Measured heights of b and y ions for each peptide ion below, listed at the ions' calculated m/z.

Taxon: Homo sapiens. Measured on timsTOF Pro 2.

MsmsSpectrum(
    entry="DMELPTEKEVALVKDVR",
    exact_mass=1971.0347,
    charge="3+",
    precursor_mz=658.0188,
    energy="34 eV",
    peaks=[(1386.795, 7, "y12+"), (1285.747, 10, "y11+"), (1243.588, 15, "b11+"), (1172.550, 17, "b10+"), (1156.705, 15, "y10+"), (1073.482, 8, "b9+"), (1028.610, 20, "y9+"), (899.567, 41, "y8+"), (863.491, 17, "y15++"), (849.935, 31, "b15++"), (800.499, 33, "y7+"), (798.970, 39, "y14++"), (742.428, 100, "y13++"), (729.462, 23, "y6+"), (693.901, 39, "y12++"), (643.377, 37, "y11++"), (616.378, 45, "y5+"), (586.779, 28, "b10++"), (578.856, 53, "y10++"), (517.309, 24, "y4+"), (489.201, 58, "b4+"), (450.287, 29, "y8++"), (400.753, 25, "y7++"), (389.214, 32, "y3+"), (376.117, 64, "b3+"), (308.692, 30, "y5++"), (274.187, 31, "y2+"), (259.158, 20, "y4++"), (247.075, 33, "b2+")]
)

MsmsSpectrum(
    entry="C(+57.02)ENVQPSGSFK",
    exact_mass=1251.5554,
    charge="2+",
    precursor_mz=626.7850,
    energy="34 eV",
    peaks=[(963.489, 54, "y9+"), (849.446, 74, "y8+"), (750.378, 48, "y7+"), (631.250, 44, "b5+"), (622.320, 49, "y6+"), (525.267, 64, "y5+"), (503.192, 15, "b4+"), (438.235, 39, "y4+"), (404.123, 62, "b3+"), (294.181, 73, "y2+"), (290.081, 100, "b2+")]
)

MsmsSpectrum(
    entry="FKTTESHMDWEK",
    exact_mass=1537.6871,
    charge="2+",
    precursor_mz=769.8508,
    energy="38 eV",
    peaks=[(1392.589, 20, "b11+"), (1263.546, 19, "b10+"), (1263.531, 38, "y10+"), (1162.483, 27, "y9+"), (1077.467, 67, "b9+"), (1061.436, 41, "y8+"), (932.393, 88, "y7+"), (607.309, 28, "b5+"), (577.262, 11, "y4+"), (276.171, 100, "b2+")]
)

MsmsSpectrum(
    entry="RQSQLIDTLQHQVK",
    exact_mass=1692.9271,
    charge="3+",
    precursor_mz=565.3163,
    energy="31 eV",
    peaks=[(1183.643, 63, "b10+"), (1081.600, 45, "y9+"), (1055.584, 53, "b9+"), (968.516, 69, "y8+"), (942.500, 42, "b8+"), (853.489, 67, "y7+"), (841.453, 75, "b7+"), (774.418, 60, "b13++"), (752.441, 56, "y6+"), (726.426, 90, "b6+"), (724.884, 72, "b12++"), (639.357, 48, "y5+"), (613.342, 53, "b5+"), (511.299, 73, "y4+"), (500.258, 100, "b4+"), (484.762, 81, "y8++"), (376.724, 79, "y6++"), (374.240, 76, "y3+")]
)

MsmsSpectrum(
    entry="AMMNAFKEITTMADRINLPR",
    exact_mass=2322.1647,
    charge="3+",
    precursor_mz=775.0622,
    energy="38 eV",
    peaks=[(1061.051, 45, "y18++"), (995.531, 84, "y17++"), (902.991, 92, "y15++"), (829.456, 43, "y14++"), (794.369, 44, "b7+"), (765.409, 55, "y13++"), (700.888, 70, "y12++"), (666.274, 10, "b6+"), (519.205, 60, "b5+"), (448.168, 100, "b4+")]
)

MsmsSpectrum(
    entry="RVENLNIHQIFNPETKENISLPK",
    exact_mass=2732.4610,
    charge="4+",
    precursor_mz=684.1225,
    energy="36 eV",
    peaks=[(1245.659, 41, "b21++"), (1029.594, 47, "y9+"), (609.341, 72, "b10++"), (552.799, 52, "b9++"), (385.219, 35, "b3+"), (357.250, 100, "y3+"), (244.166, 36, "y2+")]
)

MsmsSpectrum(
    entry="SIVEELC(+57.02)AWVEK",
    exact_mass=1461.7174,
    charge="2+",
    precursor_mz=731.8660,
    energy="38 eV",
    peaks=[(1262.609, 21, "y10+"), (1187.577, 12, "b10+"), (1163.540, 37, "y9+"), (1088.508, 51, "b9+"), (1034.498, 32, "y8+"), (905.455, 29, "y7+"), (902.429, 32, "b8+"), (831.392, 22, "b7+"), (792.371, 100, "y6+"), (671.361, 5, "b6+"), (632.340, 39, "y5+"), (561.303, 34, "y4+"), (558.277, 31, "b5+"), (429.234, 50, "b4+"), (300.192, 40, "b3+"), (276.155, 68, "y2+")]
)

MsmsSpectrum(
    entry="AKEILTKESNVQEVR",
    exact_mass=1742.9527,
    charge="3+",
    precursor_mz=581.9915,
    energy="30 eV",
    peaks=[(1302.701, 28, "y11+"), (1189.617, 25, "y10+"), (1114.610, 24, "b10+"), (1088.569, 57, "y9+"), (1000.567, 26, "b9+"), (960.474, 52, "y8+"), (836.965, 100, "y14++"), (831.432, 36, "y7+"), (772.918, 82, "y13++"), (744.400, 51, "y6+"), (735.894, 36, "b13++"), (708.396, 60, "y12++"), (656.398, 31, "b6+"), (651.854, 82, "y11++"), (630.357, 37, "y5+"), (607.343, 41, "b11++"), (595.312, 75, "y10++"), (555.350, 27, "b5+"), (544.788, 51, "y9++"), (531.289, 31, "y4+"), (457.271, 47, "b8++"), (442.266, 60, "b4+"), (403.230, 38, "y3+"), (329.182, 29, "b3+"), (315.682, 52, "y5++"), (274.187, 28, "y2+")]
)